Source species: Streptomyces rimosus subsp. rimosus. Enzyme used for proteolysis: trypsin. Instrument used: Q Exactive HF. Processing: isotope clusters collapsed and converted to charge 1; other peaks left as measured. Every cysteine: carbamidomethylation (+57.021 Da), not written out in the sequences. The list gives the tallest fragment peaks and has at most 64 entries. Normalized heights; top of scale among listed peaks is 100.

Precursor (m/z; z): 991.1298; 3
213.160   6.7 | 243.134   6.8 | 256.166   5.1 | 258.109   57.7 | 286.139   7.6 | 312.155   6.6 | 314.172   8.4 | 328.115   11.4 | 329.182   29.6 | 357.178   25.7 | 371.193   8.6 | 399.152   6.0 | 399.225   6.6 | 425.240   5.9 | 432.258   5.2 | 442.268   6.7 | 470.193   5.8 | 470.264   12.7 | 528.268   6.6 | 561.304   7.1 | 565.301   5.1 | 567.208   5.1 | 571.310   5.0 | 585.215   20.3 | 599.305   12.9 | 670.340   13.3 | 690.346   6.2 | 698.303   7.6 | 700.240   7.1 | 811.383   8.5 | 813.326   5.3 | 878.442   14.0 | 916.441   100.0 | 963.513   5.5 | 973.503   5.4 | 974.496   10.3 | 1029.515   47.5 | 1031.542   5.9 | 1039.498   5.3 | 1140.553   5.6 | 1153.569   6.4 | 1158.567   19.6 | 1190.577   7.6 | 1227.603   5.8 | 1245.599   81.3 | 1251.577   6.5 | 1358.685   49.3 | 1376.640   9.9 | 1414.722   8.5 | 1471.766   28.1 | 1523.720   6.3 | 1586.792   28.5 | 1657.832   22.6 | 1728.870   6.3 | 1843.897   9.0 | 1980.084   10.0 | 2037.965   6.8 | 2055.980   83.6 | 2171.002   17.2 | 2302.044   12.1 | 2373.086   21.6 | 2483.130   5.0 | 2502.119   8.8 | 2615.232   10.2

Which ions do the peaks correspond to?
y3 432.258 | y4 561.304 | y5 690.346 | y7 916.441 | y8 1029.515 | y9 1158.567 | y10 1245.599 | y11 1358.685 | y12 1471.766 | y13 1586.792 | y14 1657.832 | y15 1728.870 | y16 1843.897 | y19 2171.002 | y20 2302.044 | y21 2373.086 | y22 2502.119 | y22^2 1251.577 | y23 2615.232 | b3 258.109 | b4 357.178 | b5 470.264 | b6 599.305 | b7 670.340 | y9-18 1140.553 | a4 329.182 | a5 442.268 | a6 571.310 | internal-VL 213.160 | internal-LE 243.134 | internal-ADV 286.139 | internal-LEA 314.172 | internal-DPD 328.115 | internal-AADL 371.193 | internal-PDDA 399.152 | internal-ADVL 399.225 | internal-PDDAA 470.193 | internal-PDDAAD 585.215

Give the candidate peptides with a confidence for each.
1. AADVLEAMDPDDAADLLSELPEEEKER | 0.99

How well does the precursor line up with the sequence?
The theoretical m/z is 991.1290, which gives an error of +0.8 ppm.

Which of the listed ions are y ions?
y3, y4, y5, y7, y8, y9, y10, y11, y12, y13, y14, y15, y16, y19, y20, y21, y22 and y23.